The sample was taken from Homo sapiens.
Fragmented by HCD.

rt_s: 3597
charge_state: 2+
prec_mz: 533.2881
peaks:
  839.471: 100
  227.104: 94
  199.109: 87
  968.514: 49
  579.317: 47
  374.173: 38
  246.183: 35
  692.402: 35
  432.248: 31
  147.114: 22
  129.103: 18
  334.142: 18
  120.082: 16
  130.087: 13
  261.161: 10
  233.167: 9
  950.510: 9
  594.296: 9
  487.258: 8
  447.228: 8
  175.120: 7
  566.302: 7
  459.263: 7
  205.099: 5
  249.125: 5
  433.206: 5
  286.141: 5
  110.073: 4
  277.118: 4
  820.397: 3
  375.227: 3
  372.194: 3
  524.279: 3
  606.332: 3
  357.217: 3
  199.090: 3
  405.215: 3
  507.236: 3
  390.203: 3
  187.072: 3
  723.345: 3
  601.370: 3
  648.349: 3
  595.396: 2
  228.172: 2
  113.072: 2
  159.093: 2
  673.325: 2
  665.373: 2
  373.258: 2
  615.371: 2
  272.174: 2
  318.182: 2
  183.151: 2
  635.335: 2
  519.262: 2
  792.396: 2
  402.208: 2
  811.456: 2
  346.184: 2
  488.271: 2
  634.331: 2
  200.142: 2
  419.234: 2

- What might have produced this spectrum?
  1) PEFLFGEVK: high

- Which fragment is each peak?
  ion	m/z
y1	147.114
y2	246.183
y3	375.227
y4	432.248
y5	579.317
y6	692.402
y7	839.471
y8	968.514
b2	227.104
b3	374.173
b4	487.258
b5	634.331
b7	820.397
y1-H2O	129.103
y1-NH3	130.087
y2-H2O	228.172
y3-H2O	357.217
y8-H2O	950.510
a2	199.109
a4	459.263
a5	606.332
a7	792.396
parent-H2O 2+	524.279
internal-GE	187.072
internal-FG	205.099
internal-FL-CO	233.167
internal-EF-CO	249.125
internal-FL	261.161
internal-EF	277.118
internal-GEV	286.141
internal-LFG	318.182
internal-FGE	334.142
internal-EFL-H2O	372.194
internal-EFL	390.203
internal-LFGE	447.228
imm. F	120.082

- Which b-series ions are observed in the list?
  b2, b3, b4, b5 and b7.

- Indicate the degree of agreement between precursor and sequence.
  A theoretical m/z of 533.2844 puts the error at +6.9 ppm.